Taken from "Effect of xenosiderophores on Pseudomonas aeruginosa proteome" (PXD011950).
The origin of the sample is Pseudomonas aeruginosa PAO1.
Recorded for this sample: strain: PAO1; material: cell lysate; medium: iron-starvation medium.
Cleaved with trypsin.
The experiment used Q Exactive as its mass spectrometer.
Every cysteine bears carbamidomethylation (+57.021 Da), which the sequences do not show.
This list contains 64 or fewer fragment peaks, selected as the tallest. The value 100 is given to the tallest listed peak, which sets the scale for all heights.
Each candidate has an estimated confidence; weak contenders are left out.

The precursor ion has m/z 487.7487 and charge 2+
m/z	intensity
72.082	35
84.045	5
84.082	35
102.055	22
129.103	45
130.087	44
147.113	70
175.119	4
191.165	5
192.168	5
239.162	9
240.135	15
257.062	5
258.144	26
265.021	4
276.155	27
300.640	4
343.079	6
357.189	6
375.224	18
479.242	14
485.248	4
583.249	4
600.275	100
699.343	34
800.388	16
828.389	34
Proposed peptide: RAEQDVEK, 0.99
Formula: C39H67N13O16
Calculated mass: 973.4829 Da
Precursor mass error: -0.0 ppm
Share of listed intensity explained: 91%
From protein: Protein GrpE (grpE, Q9HV42)
Marked peaks: 72.082 Imm-V | 84.045 Imm-E-H2O | 84.082 Imm-K-NH3 | 102.055 Imm-E | 129.103 y1-H2O | 130.087 y1-NH3 | 147.113 y1 | 258.144 y2-H2O | 276.155 y2 | 300.640 b5++ | 357.189 b3 | 375.224 y3 | 479.242 precursor-NH3++ | 485.248 b4 | 583.249 b5-NH3 | 600.275 b5 | 699.343 b6 | 800.388 y7-H2O | 828.389 b7